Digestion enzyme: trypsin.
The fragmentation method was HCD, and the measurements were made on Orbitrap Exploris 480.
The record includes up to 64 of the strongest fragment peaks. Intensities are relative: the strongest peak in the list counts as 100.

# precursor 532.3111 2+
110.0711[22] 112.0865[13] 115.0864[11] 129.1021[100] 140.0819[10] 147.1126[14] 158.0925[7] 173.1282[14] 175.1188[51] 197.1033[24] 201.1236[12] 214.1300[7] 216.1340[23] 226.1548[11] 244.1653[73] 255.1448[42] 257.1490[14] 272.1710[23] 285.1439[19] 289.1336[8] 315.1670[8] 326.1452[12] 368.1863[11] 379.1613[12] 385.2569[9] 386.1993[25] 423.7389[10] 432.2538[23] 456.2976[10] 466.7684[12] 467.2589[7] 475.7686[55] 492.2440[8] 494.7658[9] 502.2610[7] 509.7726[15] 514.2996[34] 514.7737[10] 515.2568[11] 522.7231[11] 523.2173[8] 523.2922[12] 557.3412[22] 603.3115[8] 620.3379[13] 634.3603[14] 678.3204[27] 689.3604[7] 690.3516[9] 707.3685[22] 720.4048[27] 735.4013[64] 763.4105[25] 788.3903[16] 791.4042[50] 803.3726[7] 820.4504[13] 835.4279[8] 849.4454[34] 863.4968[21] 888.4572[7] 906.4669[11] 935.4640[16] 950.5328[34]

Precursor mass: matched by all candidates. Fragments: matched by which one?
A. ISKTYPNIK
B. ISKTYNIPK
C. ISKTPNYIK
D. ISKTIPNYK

ISKTYNIPK, choice B.

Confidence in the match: firm, 99%
Labelled peaks:
129.10 → y1-H2O
244.17 → y2
735.40 → y6
475.77 → y8++
950.53 → y8
432.25 → y7++
707.37 → b6
863.50 → y7
147.11 → y1
634.36 → y5
173.13 → a2
820.45 → b7
466.77 → y8-H2O++
379.16 → TYN internal
201.12 → b2
226.15 → y2-H2O
423.74 → y7-NH3++
690.35 → b6-NH3
492.24 → TYNI internal
689.36 → b6-H2O
467.26 → y8-NH3++
Another precursor seems to contribute: GREYTALPR (2+, m/z 531.79): y1 175.12, b2 214.13, y2 272.17, y3 385.26, y5 557.34, b6 678.32, y6 720.40, b7 791.40, y7 849.45, b8 888.46